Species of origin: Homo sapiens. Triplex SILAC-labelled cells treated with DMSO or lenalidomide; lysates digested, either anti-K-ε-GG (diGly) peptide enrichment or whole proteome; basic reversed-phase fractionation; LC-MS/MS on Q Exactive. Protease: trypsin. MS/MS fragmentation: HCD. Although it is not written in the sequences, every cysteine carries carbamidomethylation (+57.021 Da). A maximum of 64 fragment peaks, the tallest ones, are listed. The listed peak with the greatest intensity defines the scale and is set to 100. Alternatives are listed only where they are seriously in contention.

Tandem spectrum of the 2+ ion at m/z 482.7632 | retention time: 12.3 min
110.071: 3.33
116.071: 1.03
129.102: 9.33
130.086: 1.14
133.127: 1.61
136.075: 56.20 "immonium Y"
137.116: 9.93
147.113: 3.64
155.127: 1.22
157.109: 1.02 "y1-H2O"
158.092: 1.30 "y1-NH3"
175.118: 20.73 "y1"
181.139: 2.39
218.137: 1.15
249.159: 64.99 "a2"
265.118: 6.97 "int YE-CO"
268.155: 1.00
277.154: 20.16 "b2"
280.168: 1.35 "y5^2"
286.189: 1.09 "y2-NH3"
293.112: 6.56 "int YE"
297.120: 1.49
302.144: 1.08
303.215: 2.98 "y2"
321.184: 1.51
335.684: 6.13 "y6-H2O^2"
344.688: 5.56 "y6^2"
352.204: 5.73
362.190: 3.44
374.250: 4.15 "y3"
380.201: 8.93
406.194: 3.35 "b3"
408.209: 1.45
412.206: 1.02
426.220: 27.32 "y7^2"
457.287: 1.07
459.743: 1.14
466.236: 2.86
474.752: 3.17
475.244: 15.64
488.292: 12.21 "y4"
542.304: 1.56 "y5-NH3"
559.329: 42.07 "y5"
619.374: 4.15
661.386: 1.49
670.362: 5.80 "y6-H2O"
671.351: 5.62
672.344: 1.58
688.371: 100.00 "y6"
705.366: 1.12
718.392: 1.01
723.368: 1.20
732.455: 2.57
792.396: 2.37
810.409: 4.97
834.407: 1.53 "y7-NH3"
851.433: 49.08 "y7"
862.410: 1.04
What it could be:
  IYEANAKR (99%)
Mods: none; Precursor error: -2.0 ppm; Cleavages seen: 7 of 7; Organism: Homo sapiens; Neutral mass: 963.512 Da; Residues whose order the peaks leave open: none